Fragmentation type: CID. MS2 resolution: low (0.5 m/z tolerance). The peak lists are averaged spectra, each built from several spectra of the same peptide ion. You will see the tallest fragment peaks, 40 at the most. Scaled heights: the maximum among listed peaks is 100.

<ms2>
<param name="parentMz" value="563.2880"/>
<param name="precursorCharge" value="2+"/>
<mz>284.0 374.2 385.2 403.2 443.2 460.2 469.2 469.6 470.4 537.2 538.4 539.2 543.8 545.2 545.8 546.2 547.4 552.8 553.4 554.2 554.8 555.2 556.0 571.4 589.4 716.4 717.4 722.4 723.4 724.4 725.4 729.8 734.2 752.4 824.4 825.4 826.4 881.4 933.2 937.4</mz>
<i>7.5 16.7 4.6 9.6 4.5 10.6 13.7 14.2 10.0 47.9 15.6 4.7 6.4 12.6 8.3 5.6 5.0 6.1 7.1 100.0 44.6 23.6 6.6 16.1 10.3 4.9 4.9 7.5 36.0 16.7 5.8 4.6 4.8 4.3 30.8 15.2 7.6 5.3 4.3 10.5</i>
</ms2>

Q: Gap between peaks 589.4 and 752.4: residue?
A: The gap comes to 163.0. The residue that fits is tyrosine (Y), residue mass 163.1.

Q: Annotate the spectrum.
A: 554.2 [precursor-H2O^2+], 537.2 [y4], 723.4 [y5], 824.4 [y6], 374.2 [y3], 724.4 [y5 isotope], 571.4 [b5-H2O], 825.4 [y6 isotope], 469.6 [y7^2+], 460.2 [y7-H2O^2+], 937.4 [y7], 589.4 [b5], 403.2 [b4], 284.0 [b3-H2O], 734.2 [b6-H2O], 385.2 [b4-H2O], 752.4 [b6]

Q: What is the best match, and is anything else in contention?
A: STLTWYQAR
Probability correct: 99%
Other candidates: nothing close